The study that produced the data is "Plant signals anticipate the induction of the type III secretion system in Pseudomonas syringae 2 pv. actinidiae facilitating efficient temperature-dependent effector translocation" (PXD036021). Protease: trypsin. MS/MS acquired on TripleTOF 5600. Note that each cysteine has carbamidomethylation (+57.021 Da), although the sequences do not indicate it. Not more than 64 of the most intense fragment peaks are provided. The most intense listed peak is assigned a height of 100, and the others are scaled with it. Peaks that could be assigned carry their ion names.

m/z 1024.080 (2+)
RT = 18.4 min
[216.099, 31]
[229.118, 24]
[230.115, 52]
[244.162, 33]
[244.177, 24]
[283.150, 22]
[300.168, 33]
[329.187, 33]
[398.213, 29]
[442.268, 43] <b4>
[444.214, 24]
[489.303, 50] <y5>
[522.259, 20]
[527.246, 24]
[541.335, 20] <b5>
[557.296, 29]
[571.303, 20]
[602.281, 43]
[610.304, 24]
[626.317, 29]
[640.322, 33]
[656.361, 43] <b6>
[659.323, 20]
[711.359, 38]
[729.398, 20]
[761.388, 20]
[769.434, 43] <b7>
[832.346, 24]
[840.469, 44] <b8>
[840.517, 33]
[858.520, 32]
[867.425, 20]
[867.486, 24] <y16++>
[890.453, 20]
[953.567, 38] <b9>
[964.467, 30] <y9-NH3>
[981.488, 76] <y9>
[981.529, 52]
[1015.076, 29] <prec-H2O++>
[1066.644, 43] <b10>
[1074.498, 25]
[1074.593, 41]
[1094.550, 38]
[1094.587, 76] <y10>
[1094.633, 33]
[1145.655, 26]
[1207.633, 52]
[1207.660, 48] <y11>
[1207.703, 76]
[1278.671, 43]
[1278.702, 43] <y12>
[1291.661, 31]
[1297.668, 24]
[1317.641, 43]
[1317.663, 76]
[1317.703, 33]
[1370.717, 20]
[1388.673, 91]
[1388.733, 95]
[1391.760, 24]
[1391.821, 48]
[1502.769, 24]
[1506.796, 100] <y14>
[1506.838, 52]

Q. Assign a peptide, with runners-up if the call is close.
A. VLTQVDLALINTNYALSAK [very high]